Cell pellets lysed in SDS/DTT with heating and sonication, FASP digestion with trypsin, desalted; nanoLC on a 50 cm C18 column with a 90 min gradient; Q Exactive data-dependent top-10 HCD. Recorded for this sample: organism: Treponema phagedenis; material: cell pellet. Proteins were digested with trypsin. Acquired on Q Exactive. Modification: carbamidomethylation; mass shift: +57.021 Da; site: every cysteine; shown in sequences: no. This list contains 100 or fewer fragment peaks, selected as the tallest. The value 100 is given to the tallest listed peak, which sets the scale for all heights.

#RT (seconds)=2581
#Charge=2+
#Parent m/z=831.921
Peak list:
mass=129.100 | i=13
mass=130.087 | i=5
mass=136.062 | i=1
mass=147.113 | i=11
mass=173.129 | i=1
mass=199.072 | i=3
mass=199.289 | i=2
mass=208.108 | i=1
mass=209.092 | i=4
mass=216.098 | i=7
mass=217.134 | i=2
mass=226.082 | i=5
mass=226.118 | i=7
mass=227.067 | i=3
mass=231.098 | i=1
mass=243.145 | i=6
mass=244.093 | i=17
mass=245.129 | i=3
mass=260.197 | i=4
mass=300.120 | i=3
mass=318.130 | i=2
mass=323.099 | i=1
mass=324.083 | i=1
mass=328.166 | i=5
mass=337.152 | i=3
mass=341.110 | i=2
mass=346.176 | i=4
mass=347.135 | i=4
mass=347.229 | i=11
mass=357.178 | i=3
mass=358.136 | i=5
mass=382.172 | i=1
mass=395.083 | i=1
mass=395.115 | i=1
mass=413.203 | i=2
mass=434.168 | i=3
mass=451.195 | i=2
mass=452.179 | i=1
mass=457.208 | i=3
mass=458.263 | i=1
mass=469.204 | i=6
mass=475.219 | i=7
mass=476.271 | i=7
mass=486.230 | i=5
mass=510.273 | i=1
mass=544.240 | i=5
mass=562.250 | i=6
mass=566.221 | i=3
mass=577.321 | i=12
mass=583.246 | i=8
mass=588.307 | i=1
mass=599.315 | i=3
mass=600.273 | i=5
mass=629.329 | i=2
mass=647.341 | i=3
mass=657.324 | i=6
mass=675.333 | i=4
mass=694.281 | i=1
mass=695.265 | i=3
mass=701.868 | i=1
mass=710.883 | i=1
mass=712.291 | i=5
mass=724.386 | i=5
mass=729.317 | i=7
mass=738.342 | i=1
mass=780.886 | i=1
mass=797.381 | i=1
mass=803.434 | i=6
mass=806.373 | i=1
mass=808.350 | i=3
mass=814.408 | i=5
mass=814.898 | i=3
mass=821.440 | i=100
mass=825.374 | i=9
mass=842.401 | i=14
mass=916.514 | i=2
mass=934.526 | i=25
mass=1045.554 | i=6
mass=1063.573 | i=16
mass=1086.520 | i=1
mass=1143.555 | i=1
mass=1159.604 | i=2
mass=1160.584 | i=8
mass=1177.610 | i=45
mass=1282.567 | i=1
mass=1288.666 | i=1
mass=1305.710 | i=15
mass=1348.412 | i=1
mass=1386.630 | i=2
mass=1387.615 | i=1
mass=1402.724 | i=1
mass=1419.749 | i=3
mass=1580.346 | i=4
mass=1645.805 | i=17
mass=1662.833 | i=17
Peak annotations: 130.087 [y1-NH3], 147.113 [y1], 216.098 [a2], 217.134 [int(PF-CO)], 226.082 [b2-H2O], 227.067 [b2-NH3], 231.098 [int(TE)], 243.145 [int(NK)], 244.093 [b2], 245.129 [int(PF)], 260.197 [y2], 300.120 [int(TES-H2O)], 318.130 [int(TES)], 328.166 [int(PFT-H2O)], 341.110 [b3-NH3], 346.176 [int(PFT)], 347.229 [y3], 357.178 [int(NEL)], 358.136 [b3], 458.263 [y4-H2O], 469.204 [b4-NH3], 475.219 [int(PFTE)], 476.271 [y4], 486.230 [b4], 562.250 [int(PFTES)], 577.321 [y5], 583.246 [b5-NH3], 600.273 [b5], 675.333 [int(PFTESL)], 701.868 [y12-NH3 2+], 712.291 [b6-NH3], 724.386 [y6], 729.317 [b6], 803.434 [y7-H2O], 814.408 [a7], 821.440 [y7], 825.374 [b7-NH3], 842.401 [b7], 916.514 [y8-H2O], 934.526 [y8], 1045.554 [y9-H2O], 1063.573 [y9], 1086.520 [b9], 1159.604 [y10-H2O], 1160.584 [y10-NH3], 1177.610 [y10], 1305.710 [y11], 1386.630 [b12-NH3], 1402.724 [y12-NH3], 1419.749 [y12], 1662.833 [parent]
Proposed sequence: NENKNELPFTESLK
Confidence: 99%
Mods: none; Elemental formula: C72H115N19O26; Backbone bonds with an ion: 12 of 13; Protein match: 2,3-bisphosphoglycerate-dependent phosphoglycerate mutase (gpmA, A0A0B7GTS8); Protein positions: 139-152; Observed mass: 1661.827 Da; Order not shown by the fragments: N1-E2